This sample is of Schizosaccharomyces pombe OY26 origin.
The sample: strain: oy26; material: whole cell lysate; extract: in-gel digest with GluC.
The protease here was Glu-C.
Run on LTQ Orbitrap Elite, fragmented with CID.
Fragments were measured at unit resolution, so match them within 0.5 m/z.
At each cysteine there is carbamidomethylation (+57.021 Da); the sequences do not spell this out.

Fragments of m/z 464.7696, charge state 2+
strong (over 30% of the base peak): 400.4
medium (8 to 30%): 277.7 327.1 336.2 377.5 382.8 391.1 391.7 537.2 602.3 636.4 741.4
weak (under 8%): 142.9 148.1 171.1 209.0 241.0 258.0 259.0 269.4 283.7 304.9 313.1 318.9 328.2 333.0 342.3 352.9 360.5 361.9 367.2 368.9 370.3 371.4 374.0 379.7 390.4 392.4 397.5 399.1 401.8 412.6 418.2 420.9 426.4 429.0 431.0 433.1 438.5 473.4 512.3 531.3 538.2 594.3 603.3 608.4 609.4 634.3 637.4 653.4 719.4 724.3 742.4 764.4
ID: AVRARVQE
P(correct): 99%
Error: -0.4 ppm; Bonds covered: 6 of 7; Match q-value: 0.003; Protein match: Probable eukaryotic translation initiation factor 5 (tif5, Q09689); Protein positions: 202-209; Neutral mass: 927.525 Da
What each peak is: 636.4 (b6-NH3) | 602.3 (y5) | 741.4 (y6-NH3) | 327.1 (b3) | 277.7 (b5^2) | 537.2 (b5-NH3) | 637.4 (b6-NH3 M+1) | 742.4 (y6-NH3 M+1) | 538.2 (b5-NH3 M+1) | 531.3 (y4) | 603.3 (y5 M+1) | 148.1 (y1) | 653.4 (b6) | 171.1 (b2)